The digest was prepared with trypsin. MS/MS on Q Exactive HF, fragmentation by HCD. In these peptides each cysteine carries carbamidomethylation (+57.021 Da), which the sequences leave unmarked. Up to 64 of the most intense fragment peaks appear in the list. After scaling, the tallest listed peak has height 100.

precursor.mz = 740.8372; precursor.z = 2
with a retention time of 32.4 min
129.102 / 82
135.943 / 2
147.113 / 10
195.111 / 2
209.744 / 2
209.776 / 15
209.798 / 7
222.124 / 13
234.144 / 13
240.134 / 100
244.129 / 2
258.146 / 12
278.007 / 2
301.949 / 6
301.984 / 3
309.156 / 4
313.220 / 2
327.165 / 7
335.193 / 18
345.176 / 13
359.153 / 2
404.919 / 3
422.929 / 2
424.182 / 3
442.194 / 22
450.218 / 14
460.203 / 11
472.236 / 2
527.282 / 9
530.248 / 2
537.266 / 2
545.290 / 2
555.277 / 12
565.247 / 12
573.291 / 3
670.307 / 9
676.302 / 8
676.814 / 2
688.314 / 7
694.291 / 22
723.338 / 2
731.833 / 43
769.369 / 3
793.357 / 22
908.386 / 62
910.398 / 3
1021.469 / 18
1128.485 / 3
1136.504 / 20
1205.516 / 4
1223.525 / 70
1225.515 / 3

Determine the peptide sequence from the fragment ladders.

The precursor m/z of 740.8372 at charge 2+ translates to a neutral mass of 1479.660 Da.

y series, C-terminal residue first, counted from water plus a proton (19.018):
y1 147.113: +128.095 = K
y2 234.144: +87.031 = S
y3 335.193: +101.049 = T
y4 450.218: +115.025 = D
y5 565.247: +115.029 = D
y6 694.291: +129.044 = E
y7 793.357: +99.066 = V
y8 908.386: +115.029 = D
y9 1021.469: +113.083 = L/I
y10 1136.504: +115.035 = D
y11 1223.525: +87.021 = S
Remainder from the last y ion to MH+: 257.14 = a gap, perhaps E + K, or R + T

b-ion series, N-terminus onward, starting at 1.007 (a proton):
b2 258.146: +257.139 = a gap, perhaps E + K, or R + T
b3 345.176: +87.030 = S
b4 460.203: +115.027 = D
b5 573.291: +113.088 = L/I
b6 688.314: +115.023 = D

These steps get as far as (257.139 Da)SDLDVEDDTSK, leaving the gaps open. Mass does not tell L from I, so L stands for either.

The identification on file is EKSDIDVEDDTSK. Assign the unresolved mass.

257.139 Da is EK, whose residues add up to 257.138.
The whole peptide comes to 1479.658 Da, against 1479.660 measured.

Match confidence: secure, 99%
Peak identities: y1 147.113, y2 234.144, y3 335.193, y4 450.218, y5 565.247, y6 694.291, y7 793.357, y8 908.386, y9 1021.469, y10 1136.504, y11 1223.525, b2 258.146, b3 345.176, b4 460.203, b5 573.291, b6 688.314, y1-H2O 129.102, y11-H2O 1205.516, b2-H2O 240.134, b3-H2O 327.165, b4-H2O 442.194, b5-H2O 555.277, b6-H2O 670.307, b7-H2O 769.369, a5 545.290, prec-H2O 2+ 731.833